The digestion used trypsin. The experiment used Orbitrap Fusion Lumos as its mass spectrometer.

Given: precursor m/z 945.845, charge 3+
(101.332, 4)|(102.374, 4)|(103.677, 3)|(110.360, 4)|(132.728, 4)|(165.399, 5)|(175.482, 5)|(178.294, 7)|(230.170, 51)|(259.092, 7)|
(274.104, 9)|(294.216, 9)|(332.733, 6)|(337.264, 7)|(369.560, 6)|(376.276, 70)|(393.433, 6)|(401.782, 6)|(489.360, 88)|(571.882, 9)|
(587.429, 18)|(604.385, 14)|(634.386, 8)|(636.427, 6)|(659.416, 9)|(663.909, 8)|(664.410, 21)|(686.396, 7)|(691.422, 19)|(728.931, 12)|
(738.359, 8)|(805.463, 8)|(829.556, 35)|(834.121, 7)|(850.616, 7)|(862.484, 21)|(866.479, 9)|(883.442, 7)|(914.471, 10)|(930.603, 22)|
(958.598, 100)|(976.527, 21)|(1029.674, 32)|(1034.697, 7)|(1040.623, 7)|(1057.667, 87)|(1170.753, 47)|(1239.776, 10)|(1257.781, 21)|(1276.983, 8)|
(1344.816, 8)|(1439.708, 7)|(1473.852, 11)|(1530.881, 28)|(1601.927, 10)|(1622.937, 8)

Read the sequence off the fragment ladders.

From precursor m/z 945.845 and charge 3+, the neutral mass comes to 2834.513 Da.

y series from the C-terminal end, starting value H2O + H+ (19.018):
y1 376.276: +357.258 = K(+229.16)
y2 489.360: +113.084 = L/I
y3 604.385: +115.025 = D
y4 691.422: +87.037 = S
y5 805.463: +114.041 = N
y6 862.484: +57.021 = G
y7 976.527: +114.043 = N
Remaining mass between the last y ion and MH+: 1858.99 = a gap (residues unknown)

From the N-terminus, the b series, with one proton (1.007) as its origin:
b1 587.429: +586.422 = K(+229.16) with the terminal +229.16
b3 829.556: +242.127 = a gap consistent with E + L/I
b4 958.598: +129.042 = E
b5 1057.667: +99.069 = V
b6 1170.753: +113.086 = L/I
b7 1257.781: +87.028 = S
b8 1344.816: +87.035 = S
b9 1473.852: +129.036 = E
b10 1530.881: +57.029 = G
b11 1601.927: +71.046 = A

Given the precursor mass, the b ion at 1601.927 and the y ion at 976.527 break bonds that are 258.07 apart: a gap consistent with E + E

Combined: [TMT6plex]-K[TMT6plex](242.127 Da)EVLSSEGA(258.07 Da)NGNSDLK[TMT6plex]. These steps give only the mass of each gap. Mass does not tell L from I, so L stands for either.

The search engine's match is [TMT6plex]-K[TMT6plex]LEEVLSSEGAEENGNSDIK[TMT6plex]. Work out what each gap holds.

242.127 Da is LE, whose residues add up to 242.127.
258.07 Da is EE, whose residues add up to 258.085.
Total: 2834.512 Da calculated, 2834.513 Da from the precursor.

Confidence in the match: very strong, 99%
Fragment ions: b4 = 958.598; y2 = 489.360; b5 = 1057.667; y1 = 376.276; whole tag = 230.170; b6 = 1170.753; b3 = 829.556; a5 = 1029.674; b10 = 1530.881; a4 = 930.603; y7 = 976.527; b7 = 1257.781; y6 = 862.484; y4 = 691.422; b1 = 587.429; y3 = 604.385; b9 = 1473.852; b11 = 1601.927; b7-H2O = 1239.776; SEG internal = 274.104; b1^2 = 294.216; b8 = 1344.816; b8-H2O^2 = 663.909; y5 = 805.463; EE internal = 259.092